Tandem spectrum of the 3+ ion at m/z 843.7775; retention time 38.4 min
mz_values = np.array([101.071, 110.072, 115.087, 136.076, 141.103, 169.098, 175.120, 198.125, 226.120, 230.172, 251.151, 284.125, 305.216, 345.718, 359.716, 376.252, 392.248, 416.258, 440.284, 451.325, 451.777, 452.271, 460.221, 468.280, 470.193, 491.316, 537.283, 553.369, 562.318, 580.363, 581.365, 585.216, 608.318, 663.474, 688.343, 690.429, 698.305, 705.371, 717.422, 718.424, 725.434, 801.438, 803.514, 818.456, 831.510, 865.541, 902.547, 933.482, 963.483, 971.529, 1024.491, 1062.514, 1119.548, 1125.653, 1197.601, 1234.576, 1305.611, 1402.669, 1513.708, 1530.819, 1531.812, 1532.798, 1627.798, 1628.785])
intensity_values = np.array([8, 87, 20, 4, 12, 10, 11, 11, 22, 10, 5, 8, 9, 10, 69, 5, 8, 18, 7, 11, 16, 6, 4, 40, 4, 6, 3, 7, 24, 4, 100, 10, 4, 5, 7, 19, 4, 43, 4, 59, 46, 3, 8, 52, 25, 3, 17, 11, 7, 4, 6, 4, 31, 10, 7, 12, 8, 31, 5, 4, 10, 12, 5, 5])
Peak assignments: 175.12 y1 | 537.28 y4 | 608.32 y5 | 705.37 y6 | 818.46 y7 | 933.48 y8 | 1119.55 y10 | 1234.58 y11 | 1305.61 y12 | 1402.67 y13 | 468.28 b1 | 581.37 b2 | 718.42 b3 | 359.72 b3^2 | 831.51 b4 | 416.26 b4^2 | 902.55 b5 | 451.78 b5^2 | 688.34 y6-17 | 1513.71 y14-17 | 440.28 a1 | 553.37 a2 | 690.43 a3 | 803.51 a4 | 141.10 int. AP-28 | 169.10 int. AP | 198.13 int. PQ-28 | 226.12 int. PQ | 251.15 int. LH | 284.13 int. PAD | 460.22 int. PAYQ | 470.19 int. PADGE | 585.22 int. PADGED | 101.07 immonium Q | 110.07 immonium H | 136.08 immonium Y | 305.22 whole tag
Peptide candidates:
1. [TMTpro]-YLHLAPQPADGEDLPAYQAR (very high)
PTMs: a TMTpro tag on the N-terminus | Molecular formula: C108[13C]7H174N28[15N]2O34 | Mass error: +4.8 ppm | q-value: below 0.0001 | Order not fixed by the main ion series: P6-Q7, G11-E12, Y17-A19

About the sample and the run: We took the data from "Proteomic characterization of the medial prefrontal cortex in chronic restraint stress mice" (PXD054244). Sampled organism(s): Mus musculus. The sample: material: medial prefrontal cortex. The protease here was trypsin. The spectra were recorded on Orbitrap Fusion Lumos.